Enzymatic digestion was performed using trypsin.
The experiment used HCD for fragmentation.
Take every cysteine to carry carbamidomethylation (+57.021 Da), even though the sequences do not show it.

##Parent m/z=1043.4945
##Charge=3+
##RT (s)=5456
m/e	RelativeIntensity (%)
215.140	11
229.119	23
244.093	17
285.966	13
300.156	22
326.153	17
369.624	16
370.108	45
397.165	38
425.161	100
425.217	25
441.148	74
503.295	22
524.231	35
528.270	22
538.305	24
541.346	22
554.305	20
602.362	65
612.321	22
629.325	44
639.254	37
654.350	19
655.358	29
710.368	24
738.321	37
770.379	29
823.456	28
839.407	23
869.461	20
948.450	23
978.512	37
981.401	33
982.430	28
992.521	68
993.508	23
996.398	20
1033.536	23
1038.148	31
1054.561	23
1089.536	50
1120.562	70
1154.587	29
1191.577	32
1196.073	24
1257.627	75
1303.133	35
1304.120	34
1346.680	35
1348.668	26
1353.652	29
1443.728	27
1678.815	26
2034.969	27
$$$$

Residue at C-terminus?
Arginine, written R.

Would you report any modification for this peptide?
Yes, report acetylation on the N-terminus.

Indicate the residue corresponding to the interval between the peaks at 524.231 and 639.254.
Between the peaks lies a gap of 115.023, matching aspartate (D), for which the residue mass is 115.027.

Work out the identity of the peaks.
  244.093 int(DQ)
  397.165 a(3)
  425.161 b(3)
  503.295 y(4)
  524.231 b(4)
  602.362 y(5)
  629.325 y(10)^2+
  639.254 b(5)
  738.321 b(6)
  839.407 y(13)^2+
  981.401 b(8)
  992.521 y(8)
  1120.562 y(9)
  1196.073 y(19)^2+
  1257.627 y(10)
  1303.133 y(21)^2+
  1443.728 y(11)
  2034.969 y(16)

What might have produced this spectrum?
[+42.0106]-MNHVDVDQILEDYAWHQFQDVQSLR (0.99)

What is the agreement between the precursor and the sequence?
The expected m/z is 1043.4892, making the error +5.1 ppm.